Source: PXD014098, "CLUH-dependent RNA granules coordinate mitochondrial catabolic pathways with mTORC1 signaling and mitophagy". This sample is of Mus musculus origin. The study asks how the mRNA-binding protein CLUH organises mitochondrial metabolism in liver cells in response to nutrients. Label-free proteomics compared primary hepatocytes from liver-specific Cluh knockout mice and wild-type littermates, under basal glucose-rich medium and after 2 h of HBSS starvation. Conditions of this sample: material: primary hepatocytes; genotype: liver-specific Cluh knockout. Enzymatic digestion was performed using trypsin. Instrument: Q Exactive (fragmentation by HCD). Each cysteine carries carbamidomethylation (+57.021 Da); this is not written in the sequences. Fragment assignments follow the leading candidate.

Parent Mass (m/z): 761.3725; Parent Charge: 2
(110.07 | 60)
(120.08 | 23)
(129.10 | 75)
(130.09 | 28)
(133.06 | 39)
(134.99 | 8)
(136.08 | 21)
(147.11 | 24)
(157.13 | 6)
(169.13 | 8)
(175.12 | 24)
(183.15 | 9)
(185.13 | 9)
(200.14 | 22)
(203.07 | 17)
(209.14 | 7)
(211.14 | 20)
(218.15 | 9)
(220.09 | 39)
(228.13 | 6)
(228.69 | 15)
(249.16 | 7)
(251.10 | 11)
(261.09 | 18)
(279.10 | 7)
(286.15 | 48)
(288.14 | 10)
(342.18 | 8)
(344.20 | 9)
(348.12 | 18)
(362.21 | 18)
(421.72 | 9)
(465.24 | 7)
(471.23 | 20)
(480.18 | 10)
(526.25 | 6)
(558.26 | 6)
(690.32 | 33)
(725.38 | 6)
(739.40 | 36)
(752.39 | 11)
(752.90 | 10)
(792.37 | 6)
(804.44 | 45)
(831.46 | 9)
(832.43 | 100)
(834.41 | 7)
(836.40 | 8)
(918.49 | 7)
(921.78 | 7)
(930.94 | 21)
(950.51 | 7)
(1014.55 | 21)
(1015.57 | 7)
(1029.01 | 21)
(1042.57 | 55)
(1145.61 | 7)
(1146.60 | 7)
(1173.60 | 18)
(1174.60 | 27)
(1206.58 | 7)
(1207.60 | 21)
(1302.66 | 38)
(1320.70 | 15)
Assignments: 133.06: y1 +N, 220.09: y2 +S, 480.18: y4 +ME, 690.32: y6 +PI, 832.43: b7, 465.24: b8^2 +P, 1042.57: b9 +I, 1173.60: b10 +M, 1302.66: b11 +E, 203.07: y2-NH3, 804.44: a7, 1145.61: a10, 342.18: internal PIM, 348.12: internal MES, 471.23: internal PIME, 558.26: internal PIMES, 136.08: immonium Y
Peptide candidates:
  YREVNGLPIMESN - high
Molecular formula: C65H104N18O22S | Theoretical neutral mass: 1520.7293 Da | Precursor error: +0.7 ppm | Protein: NADH dehydrogenase [ubiquinone] 1 beta subcomplex subunit 11, mitochondrial (Ndufb11, O09111) | Protein positions: 126-138 | Taxon: Mus musculus | Observed mass: 1520.730 Da | Peptide ends: one end was not made by the enzyme | Order not shown by the fragments: Y1-L7